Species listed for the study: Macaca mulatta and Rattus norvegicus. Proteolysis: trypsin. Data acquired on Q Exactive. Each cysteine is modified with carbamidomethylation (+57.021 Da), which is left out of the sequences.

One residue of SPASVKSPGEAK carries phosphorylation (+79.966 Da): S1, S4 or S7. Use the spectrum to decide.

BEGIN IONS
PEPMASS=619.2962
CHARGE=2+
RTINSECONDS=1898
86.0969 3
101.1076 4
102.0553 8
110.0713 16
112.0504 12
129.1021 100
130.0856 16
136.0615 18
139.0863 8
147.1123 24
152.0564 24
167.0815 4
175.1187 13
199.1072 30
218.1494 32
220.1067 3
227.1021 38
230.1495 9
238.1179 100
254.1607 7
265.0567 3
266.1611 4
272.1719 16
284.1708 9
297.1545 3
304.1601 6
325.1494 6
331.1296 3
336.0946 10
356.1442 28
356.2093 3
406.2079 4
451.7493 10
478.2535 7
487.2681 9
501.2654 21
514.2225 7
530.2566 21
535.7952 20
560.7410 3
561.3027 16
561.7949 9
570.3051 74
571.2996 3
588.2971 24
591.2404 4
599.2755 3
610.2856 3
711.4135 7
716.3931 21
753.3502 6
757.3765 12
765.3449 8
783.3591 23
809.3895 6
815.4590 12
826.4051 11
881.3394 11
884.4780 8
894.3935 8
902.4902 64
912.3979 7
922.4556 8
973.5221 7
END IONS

It is on S1, making the peptide S[Phospho]PASVKSPGEAK. For y9++ at 451.7493, y11++ at 535.7952 and y9 at 902.4902, S1 gives a match and placement on S4 gives none. Putting the modification on S1 matches y6 at 588.2971, y7 at 716.3931 and y9 at 902.4902; putting it on S7 does not.

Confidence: 0.99
Peak assignments: 238.1179 -> b3-H3PO4; 129.1021 -> y1-H2O; 570.3051 -> prec-H3PO4++; 902.4902 -> y9; 218.1494 -> y2; 588.2971 -> y6; 147.1123 -> y1; 716.3931 -> y7; 501.2654 -> y5; 535.7952 -> y11++; 130.0856 -> y1-NH3; 815.4590 -> y8; 451.7493 -> y9++; 336.0946 -> b3; 487.2681 -> y10++; 102.0553 -> E immonium; 922.4556 -> b10-H3PO4; 884.4780 -> y9-H2O; 973.5221 -> y10; 325.1494 -> b4-H3PO4; 167.0815 -> b2-H3PO4; 101.1076 -> K immonium; 610.2856 -> prec-H2O++; 265.0567 -> b2